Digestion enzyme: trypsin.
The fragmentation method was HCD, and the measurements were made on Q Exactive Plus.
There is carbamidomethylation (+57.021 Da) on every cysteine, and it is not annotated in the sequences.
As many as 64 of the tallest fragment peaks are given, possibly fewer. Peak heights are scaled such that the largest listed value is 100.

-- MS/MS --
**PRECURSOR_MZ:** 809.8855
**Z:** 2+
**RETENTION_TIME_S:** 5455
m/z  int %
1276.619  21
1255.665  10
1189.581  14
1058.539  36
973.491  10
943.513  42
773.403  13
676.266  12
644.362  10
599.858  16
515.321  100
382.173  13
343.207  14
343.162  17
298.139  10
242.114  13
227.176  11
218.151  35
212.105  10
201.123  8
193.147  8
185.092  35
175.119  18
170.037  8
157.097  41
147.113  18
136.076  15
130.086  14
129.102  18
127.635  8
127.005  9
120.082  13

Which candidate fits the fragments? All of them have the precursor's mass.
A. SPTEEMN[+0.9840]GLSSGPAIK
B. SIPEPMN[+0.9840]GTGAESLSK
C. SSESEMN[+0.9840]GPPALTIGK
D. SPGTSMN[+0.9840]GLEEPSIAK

Answer: D
The number of matched b and y ions is 2 for A, 2 for B, 1 for C and 13 for D.

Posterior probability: 99%
Marked peaks:
ion	m/z
y1	147.113
y2	218.151
y5	515.321
y6	644.362
y7	773.403
y9	943.513
y10	1058.539
y11	1189.581
y12	1276.619
b2	185.092
b3	242.114
b4	343.162
b7	676.266
y1-H2O	129.102
y1-NH3	130.086
y2-NH3	201.123
a2	157.097